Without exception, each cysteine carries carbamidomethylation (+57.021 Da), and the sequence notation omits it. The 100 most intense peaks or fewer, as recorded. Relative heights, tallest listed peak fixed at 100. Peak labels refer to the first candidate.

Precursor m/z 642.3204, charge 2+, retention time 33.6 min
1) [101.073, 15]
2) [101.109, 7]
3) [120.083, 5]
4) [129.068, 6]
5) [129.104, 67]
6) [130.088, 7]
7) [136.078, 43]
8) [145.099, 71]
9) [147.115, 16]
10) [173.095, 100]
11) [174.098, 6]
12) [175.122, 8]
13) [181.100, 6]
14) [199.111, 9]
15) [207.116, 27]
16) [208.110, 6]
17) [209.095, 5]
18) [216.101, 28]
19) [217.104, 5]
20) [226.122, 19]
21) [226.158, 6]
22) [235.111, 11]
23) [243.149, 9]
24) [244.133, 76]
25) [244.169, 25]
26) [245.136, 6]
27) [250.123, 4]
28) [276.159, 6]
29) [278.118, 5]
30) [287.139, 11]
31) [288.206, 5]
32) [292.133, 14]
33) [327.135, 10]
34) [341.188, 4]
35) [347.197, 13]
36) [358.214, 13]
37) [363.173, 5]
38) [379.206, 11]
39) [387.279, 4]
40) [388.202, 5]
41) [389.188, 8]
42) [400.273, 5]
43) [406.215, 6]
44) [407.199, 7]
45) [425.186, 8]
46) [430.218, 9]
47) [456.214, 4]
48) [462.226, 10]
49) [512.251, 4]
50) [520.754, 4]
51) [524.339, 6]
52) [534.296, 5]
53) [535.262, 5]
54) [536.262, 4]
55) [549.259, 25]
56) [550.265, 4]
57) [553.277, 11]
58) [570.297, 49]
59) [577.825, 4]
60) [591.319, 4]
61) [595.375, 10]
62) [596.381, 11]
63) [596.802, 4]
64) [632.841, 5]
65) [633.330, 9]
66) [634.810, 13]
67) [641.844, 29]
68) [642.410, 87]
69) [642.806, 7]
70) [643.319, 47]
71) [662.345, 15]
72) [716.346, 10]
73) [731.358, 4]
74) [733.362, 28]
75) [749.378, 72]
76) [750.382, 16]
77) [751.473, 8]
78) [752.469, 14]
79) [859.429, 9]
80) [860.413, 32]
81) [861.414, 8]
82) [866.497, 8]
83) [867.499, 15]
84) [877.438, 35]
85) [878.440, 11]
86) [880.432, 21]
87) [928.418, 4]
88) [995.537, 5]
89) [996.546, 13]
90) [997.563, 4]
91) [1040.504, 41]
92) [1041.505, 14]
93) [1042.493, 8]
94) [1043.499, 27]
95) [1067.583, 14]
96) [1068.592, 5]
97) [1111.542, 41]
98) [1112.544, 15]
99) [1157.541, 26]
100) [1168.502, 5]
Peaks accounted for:
* 173.095 = b2
* 244.133 = b3
* 749.378 = y7
* 145.099 = a2
* 129.104 = y1-18
* 136.078 = imm Y
* 1040.504 = y9
* 1111.542 = y10
* 877.438 = y8
* 860.413 = y8-17
* 207.116 = internal AY-28
* 226.122 = b3-18
* 750.382 = y7 iso1
* 147.115 = y1
* 1112.544 = y10 iso1
* 101.073 = imm Q
* 292.133 = internal YQ
* 1041.505 = y9 iso1
* 379.206 = a4
* 235.111 = internal AY
* 878.440 = y8 iso1
* 430.218 = y8-18^2
* 859.429 = y8-18
* 389.188 = b4-18
* 861.414 = y8-17 iso1
* 101.109 = imm K
* 407.199 = b4
* 130.088 = y1-17
* 174.098 = b2 iso1
* 245.136 = b3 iso1
* 276.159 = y2
* 363.173 = internal AYQ
* 535.262 = b5
* 520.754 = y9^2
Best candidate: TAAYQGLSDTEK (99%)
Modified residues: none; Molecular formula: C54H86N14O22; Calculated monoisotopic mass: 1282.6041 Da; Precursor error: +17.2 ppm; Backbone bonds with an ion: 6 of 11; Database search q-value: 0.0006; From protein: ABC-2 type transporter transmembrane domain-containing protein (CKN69_05755, A0A5F0MF12)
Probable second peptide in the scan: TNAEDGVAHVIR, charge 2, m/z 641.34; its peaks: y1 175.122, b2 216.101, b3 287.139, y2 288.206, y3 387.279, y4 524.339, y5 595.375, y7 751.473, y8 866.497, y9 995.537

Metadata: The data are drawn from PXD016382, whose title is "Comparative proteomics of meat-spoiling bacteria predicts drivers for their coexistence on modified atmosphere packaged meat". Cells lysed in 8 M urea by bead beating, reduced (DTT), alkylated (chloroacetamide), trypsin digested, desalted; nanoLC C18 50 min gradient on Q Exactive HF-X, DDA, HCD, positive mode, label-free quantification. Conditions of this sample: material: bacterial cells; medium: meat simulation medium; time: exponential growth phase. Protease: trypsin. Fragment spectra were generated by HCD and measured on Q Exactive HF-X.